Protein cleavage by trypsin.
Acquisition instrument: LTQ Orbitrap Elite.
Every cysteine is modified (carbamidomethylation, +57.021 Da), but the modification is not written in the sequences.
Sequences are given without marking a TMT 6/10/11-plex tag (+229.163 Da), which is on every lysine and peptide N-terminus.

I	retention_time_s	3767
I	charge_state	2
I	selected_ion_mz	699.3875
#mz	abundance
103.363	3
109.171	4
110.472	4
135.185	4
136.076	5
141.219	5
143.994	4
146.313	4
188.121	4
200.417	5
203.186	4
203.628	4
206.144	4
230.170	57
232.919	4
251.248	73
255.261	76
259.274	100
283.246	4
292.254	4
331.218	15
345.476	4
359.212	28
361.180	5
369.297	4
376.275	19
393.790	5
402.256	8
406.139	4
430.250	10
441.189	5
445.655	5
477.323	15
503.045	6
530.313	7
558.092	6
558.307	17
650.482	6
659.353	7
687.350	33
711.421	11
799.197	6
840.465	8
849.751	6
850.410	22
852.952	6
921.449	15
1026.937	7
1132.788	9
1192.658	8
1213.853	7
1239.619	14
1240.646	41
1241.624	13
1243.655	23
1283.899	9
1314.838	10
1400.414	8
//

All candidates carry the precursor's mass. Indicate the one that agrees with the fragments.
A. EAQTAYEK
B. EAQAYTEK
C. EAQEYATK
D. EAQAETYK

C
Ion types: b and y; matched: 6 for A, 5 for B, 10 for C and 5 for D.

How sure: confident
Peak labels: immonium Y = 136.076 | cleaved tag = 230.170 | a1+ = 331.218 | b1+ = 359.212 | y1+ = 376.275 | a2+ = 402.256 | b2+ = 430.250 | y2+ = 477.323 | a3+ = 530.313 | b3+ = 558.307 | a4+ = 659.353 | b4+ = 687.350 | y4+ = 711.421 | y5+ = 840.465 | b5+ = 850.410 | b6+ = 921.449